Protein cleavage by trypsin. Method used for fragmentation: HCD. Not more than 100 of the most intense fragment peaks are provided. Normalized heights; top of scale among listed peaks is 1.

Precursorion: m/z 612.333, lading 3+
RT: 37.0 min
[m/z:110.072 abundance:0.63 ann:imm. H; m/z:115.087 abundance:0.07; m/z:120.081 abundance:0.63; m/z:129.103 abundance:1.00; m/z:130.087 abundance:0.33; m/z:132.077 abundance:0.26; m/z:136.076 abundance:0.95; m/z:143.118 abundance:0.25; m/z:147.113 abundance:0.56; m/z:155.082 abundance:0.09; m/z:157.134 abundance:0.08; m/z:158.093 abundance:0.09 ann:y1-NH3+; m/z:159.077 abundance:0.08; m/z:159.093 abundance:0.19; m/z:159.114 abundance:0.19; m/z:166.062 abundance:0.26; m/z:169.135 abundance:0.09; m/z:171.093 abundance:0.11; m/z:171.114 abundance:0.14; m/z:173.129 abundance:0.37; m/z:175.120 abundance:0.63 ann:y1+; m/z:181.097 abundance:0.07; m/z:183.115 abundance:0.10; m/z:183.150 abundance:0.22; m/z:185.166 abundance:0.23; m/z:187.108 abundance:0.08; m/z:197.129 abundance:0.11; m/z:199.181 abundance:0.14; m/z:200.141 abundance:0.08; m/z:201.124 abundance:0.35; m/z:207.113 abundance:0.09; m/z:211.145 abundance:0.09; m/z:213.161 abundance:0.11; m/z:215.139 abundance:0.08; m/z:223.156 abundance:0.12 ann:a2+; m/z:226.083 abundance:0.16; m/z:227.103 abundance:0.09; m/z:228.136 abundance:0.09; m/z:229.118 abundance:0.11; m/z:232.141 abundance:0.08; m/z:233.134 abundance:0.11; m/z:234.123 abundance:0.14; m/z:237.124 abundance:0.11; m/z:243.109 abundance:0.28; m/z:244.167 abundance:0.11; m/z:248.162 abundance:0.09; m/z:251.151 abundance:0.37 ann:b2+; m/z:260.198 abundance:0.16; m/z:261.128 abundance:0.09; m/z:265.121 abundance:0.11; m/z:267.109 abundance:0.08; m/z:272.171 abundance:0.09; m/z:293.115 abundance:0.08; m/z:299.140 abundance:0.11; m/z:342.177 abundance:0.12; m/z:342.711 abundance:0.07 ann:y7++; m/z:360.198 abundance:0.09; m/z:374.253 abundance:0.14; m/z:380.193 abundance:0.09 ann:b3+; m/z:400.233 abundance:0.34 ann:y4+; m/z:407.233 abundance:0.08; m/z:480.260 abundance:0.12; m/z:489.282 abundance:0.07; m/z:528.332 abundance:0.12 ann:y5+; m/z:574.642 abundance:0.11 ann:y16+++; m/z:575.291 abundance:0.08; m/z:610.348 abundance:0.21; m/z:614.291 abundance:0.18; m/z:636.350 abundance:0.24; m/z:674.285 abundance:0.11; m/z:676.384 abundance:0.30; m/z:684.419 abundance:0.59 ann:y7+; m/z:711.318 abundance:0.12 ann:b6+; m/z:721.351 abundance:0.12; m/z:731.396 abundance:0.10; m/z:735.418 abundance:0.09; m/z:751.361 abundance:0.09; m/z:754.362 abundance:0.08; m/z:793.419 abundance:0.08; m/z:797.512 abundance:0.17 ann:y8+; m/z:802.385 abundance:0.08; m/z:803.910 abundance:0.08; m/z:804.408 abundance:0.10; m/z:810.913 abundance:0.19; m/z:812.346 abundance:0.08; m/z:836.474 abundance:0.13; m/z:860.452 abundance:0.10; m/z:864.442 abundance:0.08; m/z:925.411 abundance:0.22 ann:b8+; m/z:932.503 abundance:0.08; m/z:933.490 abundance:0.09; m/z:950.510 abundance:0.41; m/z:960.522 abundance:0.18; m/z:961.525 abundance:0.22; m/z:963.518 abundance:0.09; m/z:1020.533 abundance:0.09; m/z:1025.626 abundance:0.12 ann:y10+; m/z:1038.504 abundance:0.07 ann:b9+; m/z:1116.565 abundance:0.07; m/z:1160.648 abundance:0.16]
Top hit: IHEEMAVDLIGVKPGAR
Confidence in the match: possible, 50%
Close rivals: IHEEMAVDLLGVKPGAR (possible, 50%)
Mass alone cannot separate the I and L versions.
Observed mass: 1833.977 Da
Probable second peptide in the scan: NQVAM[Oxidation]NPINTVFDAKR/3 at m/z 611.98, with b2+ 243.109, b3+ 342.177, y3+ 374.253, y4+ 489.282, y5+ 636.350, y6+ 735.418, y7+ 836.474, y8+ 950.510, y10+ 1160.648